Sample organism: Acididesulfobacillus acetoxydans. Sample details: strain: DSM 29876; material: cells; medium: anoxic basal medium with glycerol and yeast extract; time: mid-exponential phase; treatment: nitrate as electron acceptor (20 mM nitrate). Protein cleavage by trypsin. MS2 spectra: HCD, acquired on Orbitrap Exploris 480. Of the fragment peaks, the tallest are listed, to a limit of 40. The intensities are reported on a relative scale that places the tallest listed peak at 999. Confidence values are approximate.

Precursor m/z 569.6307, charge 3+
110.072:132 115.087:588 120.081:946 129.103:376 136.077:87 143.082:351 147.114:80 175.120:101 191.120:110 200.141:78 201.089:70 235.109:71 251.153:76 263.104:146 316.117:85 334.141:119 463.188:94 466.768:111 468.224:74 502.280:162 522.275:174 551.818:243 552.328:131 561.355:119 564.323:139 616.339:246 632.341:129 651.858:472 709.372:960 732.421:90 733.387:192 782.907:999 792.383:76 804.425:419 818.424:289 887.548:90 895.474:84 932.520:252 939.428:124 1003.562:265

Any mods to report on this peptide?
No, none.

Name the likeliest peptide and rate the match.
AAFDAEVAKATAEKER - secure, 99%

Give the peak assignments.
175.120: y1, 632.341: y5, 733.387: y6, 804.425: y7, 932.520: y8, 466.768: y8^2, 1003.562: y9, 502.280: y9^2, 551.818: y10^2, 616.339: y11^2, 651.858: y12^2, 709.372: y13^2, 782.907: y14^2, 522.275: y14^3, 818.424: y15^2, 143.082: b2, 115.087: a2, 200.141: AK internal, 201.089: AE internal, 235.109: FD-28 internal, 263.104: FD internal, 316.117: DAE internal, 334.141: AFD internal, 463.188: FDAE internal, 120.081: Imm-F